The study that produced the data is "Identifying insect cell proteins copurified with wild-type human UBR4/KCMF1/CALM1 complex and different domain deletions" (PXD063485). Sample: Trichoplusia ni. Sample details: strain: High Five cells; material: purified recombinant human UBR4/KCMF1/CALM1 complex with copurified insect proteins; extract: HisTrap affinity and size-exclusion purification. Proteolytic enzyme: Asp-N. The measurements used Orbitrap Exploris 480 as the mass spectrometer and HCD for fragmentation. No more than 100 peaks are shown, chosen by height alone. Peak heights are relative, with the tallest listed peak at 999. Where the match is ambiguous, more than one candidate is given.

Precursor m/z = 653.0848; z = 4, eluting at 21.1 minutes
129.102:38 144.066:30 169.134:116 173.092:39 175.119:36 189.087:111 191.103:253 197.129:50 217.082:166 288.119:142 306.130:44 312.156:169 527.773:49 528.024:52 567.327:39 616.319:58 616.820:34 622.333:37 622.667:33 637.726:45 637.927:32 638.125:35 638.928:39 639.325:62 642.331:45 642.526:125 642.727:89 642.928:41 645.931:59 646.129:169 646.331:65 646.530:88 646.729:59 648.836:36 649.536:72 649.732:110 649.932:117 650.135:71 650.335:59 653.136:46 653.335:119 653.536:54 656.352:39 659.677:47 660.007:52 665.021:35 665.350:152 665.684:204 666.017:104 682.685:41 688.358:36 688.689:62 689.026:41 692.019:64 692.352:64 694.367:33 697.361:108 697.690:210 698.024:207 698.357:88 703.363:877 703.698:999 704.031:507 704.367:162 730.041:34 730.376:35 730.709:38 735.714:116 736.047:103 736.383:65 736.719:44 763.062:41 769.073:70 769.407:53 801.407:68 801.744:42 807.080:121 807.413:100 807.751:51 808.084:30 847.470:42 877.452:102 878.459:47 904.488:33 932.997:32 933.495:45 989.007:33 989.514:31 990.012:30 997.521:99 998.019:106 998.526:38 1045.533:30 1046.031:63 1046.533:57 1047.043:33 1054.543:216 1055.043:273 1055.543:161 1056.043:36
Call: DKFRKSDKKTKTTENGENPVDTA - 99%
Modified residues: none
Calculated mass: 2608.3093 Da
Share of listed intensity explained: 60%
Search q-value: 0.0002
Organism: Trichoplusia ni
Precursor neutral mass: 2608.310 Da
Fragment ions: 173.092 y2-H2O, 191.103 y2, 288.119 y3-H2O, 306.130 y3, 312.156 PVD internal, 567.327 b9^2, 622.333 b16^3, 622.667 b16^3 M+1, 665.350 b17^3, 665.684 b17^3 M+1, 666.017 b17^3 M+2, 703.363 b18^3, 703.698 b18^3 M+1, 704.031 b18^3 M+2, 704.367 b18^3 M+3, 735.714 b19^3, 736.047 b19^3 M+1, 736.383 b19^3 M+2, 736.719 b19^3 M+3, 807.080 b21^3, 807.413 b21^3 M+1, 807.751 b21^3 M+2, 808.084 b21^3 M+3, 847.470 b14^2, 877.452 b7, 878.459 b7 M+1, 904.488 b15^2, 932.997 b16^2, 933.495 b16^2 M+1, 989.007 b17-NH3^2, 989.514 b17-NH3^2 M+1, 990.012 b17-NH3^2 M+2, 997.521 b17^2, 998.019 b17^2 M+1, 998.526 b17^2 M+2, 1045.533 b18-H2O^2, 1046.031 b18-NH3^2, 1046.533 b18-NH3^2 M+1, 1047.043 b18-NH3^2 M+2, 1054.543 b18^2, 1055.043 b18^2 M+1, 1055.543 b18^2 M+2, 1056.043 b18^2 M+3